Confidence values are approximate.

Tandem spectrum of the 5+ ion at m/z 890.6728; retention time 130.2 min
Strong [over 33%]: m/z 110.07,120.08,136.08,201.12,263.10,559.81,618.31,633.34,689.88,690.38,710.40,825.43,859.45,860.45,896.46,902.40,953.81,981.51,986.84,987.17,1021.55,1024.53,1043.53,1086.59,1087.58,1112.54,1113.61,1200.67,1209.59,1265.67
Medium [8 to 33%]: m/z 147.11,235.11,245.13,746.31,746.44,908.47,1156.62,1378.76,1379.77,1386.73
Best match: FFSLHYLLPFILVGASLLHLAALHQYGSNNPLGVHSEMDK
Assignment confidence: fairly confident, 90%
PTMs: none
Calculated mass: 4448.3144 Da
Precursor error: +3.0 ppm
Explained intensity: 62%
Observed mass: 4448.328 Da
Assignments:
H immonium 110.07
F immonium 120.08
Y immonium 136.08
y(1) 147.11
SL internal 201.12
FS internal 235.11
PF internal 245.13
b(9)++ 559.81
b(10)++ 633.34
b(11)++ 689.88
b(11)++ iso1 690.38
y(6) 746.31
y(8) 902.40
b(7) 908.47
y(27)+++ 953.81
y(28)+++ 986.84
y(28)+++ iso1 987.17
b(8) 1021.55
y(29)+++ 1024.53
y(10) 1112.54
y(22)++ 1209.59
b(10) 1265.67
b(11) 1378.76
b(11) iso1 1379.77

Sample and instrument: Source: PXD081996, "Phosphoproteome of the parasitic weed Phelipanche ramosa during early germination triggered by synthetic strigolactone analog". Experimental condition: organism: Phelipanche ramosa; material: seeds. Enzymatic digestion was performed using trypsin. Instrument: Orbitrap Exploris 240; fragmentation: HCD.